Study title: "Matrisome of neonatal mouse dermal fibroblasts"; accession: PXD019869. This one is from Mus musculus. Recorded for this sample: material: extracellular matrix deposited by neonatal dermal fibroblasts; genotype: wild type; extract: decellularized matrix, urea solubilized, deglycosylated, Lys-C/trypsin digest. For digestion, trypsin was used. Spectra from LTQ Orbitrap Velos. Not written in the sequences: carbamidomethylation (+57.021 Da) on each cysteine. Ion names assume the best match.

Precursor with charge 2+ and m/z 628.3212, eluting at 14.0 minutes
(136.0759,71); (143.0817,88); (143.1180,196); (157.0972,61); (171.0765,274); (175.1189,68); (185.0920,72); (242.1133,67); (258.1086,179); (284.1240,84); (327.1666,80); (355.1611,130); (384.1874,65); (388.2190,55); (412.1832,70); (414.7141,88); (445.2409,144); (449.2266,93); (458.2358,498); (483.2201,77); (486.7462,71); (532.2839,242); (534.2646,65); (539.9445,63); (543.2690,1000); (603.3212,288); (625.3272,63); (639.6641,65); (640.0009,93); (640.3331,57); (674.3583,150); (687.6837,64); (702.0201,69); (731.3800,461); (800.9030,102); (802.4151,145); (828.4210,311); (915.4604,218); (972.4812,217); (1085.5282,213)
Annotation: 543.2690 [y13^2]; 458.2358 [y11^2]; 731.3800 [y9]; 603.3212 [y7]; 171.0765 [int. P(+15.99)G]; 532.2839 [y6]; 915.4604 [y11]; 972.4812 [y12]; 1085.5282 [y13]; 143.1180 [a2]; 674.3583 [y8]; 802.4151 [y10]; 355.1611 [int. P(+15.99)GP(+15.99)A]; 449.2266 [y11-H2O^2]; 143.0817 [int. AA]; 284.1240 [int. P(+15.99)GP(+15.99)]; 483.2201 [int. P(+15.99)GP(+15.99)AGA]; 185.0920 [int. P(+15.99)A]; 486.7462 [y12^2]; 412.1832 [int. P(+15.99)GP(+15.99)AG]; 175.1189 [y1]; 242.1133 [int. GP(+15.99)A]; 534.2646 [y13-H2O^2]; 384.1874 [int. P(+15.99)AGAA]; 157.0972 [int. P(+15.99)A-CO]
Peptide: GIP(+15.99)GP(+15.99)AGAAGATGAR (probable)
PTMs: oxidation on P3 and oxidation on P5 | Chemical formula: C51H86N18O19 | Monoisotopic mass: 1254.6317 Da | Mass error: -3.0 ppm | Intensity explained: 77% | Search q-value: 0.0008 | From protein: Collagen alpha-2(I) chain (Col1a2, Q01149) | Protein's organism: Mus musculus | Measured neutral mass: 1254.628 Da